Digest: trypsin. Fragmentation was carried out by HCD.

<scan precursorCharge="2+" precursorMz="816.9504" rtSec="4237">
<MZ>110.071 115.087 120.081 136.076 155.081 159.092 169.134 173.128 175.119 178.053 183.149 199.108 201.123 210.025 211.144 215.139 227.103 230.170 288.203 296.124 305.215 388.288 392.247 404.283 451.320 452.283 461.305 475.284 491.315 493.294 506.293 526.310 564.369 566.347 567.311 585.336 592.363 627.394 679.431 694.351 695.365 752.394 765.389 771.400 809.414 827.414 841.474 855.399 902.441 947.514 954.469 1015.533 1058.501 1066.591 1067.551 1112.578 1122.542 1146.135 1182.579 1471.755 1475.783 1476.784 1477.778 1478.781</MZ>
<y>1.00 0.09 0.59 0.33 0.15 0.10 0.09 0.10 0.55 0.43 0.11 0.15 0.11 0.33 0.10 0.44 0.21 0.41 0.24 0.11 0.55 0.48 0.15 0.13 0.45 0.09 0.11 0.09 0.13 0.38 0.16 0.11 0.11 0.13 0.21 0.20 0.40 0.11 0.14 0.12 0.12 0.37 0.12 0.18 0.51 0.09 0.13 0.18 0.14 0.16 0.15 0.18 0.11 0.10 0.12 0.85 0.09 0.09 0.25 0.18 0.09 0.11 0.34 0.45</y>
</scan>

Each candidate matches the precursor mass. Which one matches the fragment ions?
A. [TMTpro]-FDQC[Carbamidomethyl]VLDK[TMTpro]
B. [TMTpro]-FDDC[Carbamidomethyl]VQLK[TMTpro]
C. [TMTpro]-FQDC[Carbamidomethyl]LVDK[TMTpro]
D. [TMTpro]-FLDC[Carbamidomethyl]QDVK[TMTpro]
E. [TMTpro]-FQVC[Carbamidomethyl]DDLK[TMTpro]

A, that is, [TMTpro]-FDQC[Carbamidomethyl]VLDK[TMTpro]. Matches (b and y ions) = 11 for A, 5 for B, 7 for C, 3 for D and 5 for E.

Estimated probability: 99%
Labelled peaks: 120.081 (Imm-F) | 305.215 (tag ion) | 451.320 (y1) | 452.283 (b1) | 566.347 (y2) | 567.311 (b2) | 679.431 (y3) | 695.365 (b3) | 855.399 (b4) | 954.469 (b5) | 1066.591 (y6) | 1067.551 (b6) | 1182.579 (b7)
Probable co-eluting peptide: [TMTpro]-STVC[Carbamidomethyl]GPESFTPDHK[TMTpro]PLMGEAPELR/4 at m/z 816.67, with 175.119 (y1) | 288.203 (y2) | 493.294 (b2) | 585.336 (y5) | 592.363 (b3) | 752.394 (b4) | 771.400 (y7) | 809.414 (b5) | 902.441 (y8) | 1112.578 (y10) | 1122.542 (b8)